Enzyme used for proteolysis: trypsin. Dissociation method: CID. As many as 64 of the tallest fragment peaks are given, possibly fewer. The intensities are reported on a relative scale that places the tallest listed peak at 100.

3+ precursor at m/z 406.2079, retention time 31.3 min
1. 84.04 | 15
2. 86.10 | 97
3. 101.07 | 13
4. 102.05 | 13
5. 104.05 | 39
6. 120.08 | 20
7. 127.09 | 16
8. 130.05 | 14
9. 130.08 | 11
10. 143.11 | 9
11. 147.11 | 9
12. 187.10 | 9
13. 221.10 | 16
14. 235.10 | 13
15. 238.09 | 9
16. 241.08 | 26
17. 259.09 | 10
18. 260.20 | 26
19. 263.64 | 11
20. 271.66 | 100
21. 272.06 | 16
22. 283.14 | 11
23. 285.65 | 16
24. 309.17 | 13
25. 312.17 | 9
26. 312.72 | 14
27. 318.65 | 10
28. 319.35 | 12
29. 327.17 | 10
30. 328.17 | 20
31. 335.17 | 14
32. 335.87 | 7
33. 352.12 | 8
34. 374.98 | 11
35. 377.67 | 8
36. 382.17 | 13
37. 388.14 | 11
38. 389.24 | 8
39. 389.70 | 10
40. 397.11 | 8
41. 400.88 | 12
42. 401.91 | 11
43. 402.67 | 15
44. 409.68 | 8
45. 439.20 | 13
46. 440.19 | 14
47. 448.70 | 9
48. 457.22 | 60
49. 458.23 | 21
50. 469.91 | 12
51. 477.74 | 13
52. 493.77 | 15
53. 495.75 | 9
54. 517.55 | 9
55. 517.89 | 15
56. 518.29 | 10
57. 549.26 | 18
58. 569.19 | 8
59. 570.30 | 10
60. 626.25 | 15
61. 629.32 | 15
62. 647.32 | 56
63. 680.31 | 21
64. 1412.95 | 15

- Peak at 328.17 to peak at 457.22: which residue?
  The gap amounts to 129.05; the matching residue is glutamate (E) at residue mass 129.04.

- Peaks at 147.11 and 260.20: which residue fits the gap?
  The spacing of 113.09 matches leucine or isoleucine (L/I), whose residue mass is 113.08.

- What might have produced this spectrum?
  GRNEIEEELK
Reliability: highly likely, 90%

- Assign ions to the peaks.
  86.10 (imm. L/I); 457.22 (b4); 647.32 (y5); 260.20 (y2); 328.17 (b3); 285.65 (b5²⁺); 629.32 (y5-H2O); 84.04 (imm. E-H2O); 335.17 (y8³⁺); 440.19 (b4-NH3); 102.05 (imm. E); 439.20 (b4-H2O); 388.14 (internal EEE); 570.30 (b5); 518.29 (y4); 147.11 (y1); 389.24 (y3)